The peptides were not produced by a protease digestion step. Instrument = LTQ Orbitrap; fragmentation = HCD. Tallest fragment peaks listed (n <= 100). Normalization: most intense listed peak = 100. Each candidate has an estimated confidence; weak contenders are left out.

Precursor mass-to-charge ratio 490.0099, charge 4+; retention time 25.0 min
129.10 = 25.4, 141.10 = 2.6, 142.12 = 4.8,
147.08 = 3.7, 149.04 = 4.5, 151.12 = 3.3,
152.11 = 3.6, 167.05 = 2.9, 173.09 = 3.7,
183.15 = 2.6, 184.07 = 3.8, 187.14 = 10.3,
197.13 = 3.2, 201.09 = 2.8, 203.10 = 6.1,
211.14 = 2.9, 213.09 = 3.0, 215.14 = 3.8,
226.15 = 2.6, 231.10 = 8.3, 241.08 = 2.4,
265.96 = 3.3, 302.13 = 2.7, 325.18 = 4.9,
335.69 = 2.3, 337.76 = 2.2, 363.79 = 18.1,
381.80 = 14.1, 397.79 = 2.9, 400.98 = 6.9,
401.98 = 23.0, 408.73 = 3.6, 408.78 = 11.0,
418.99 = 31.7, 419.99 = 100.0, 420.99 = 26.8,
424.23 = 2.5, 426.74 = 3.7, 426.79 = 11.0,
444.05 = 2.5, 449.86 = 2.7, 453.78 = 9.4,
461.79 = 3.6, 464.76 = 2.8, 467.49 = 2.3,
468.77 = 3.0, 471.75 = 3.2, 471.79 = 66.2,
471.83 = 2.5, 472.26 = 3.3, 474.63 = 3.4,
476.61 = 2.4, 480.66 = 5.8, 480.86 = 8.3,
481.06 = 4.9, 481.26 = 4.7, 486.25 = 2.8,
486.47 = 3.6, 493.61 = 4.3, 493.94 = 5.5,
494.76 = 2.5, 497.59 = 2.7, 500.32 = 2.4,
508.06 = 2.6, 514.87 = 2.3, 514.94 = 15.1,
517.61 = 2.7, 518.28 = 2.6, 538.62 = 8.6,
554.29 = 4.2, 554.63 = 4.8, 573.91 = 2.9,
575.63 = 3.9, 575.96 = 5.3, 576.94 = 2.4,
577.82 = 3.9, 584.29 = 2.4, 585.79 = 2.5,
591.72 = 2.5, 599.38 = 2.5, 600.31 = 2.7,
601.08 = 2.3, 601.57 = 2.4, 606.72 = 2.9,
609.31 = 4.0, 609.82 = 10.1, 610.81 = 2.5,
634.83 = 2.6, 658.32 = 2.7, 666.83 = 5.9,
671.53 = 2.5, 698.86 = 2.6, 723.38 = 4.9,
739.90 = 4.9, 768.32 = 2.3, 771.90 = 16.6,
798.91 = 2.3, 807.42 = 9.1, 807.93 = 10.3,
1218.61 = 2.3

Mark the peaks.
y1 147.08, y10 1218.61, y10++ 609.82, y11++ 666.83, y12++ 723.38, y13++ 771.90, y13+++ 514.94, y14++ 807.42, y14+++ 538.62, b2 215.14, y2-NH3 231.10, y10-CH4SO++ 577.82, y11-CH4SO++ 634.83, y11-NH3++ 658.32, y13-CH4SO++ 739.90, y14-NH3++ 798.91, b2-H2O 197.13, a2 187.14, y14++ isotope 807.93

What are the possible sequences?
LTEAPLNPKANREKM(ox)TQ, 0.99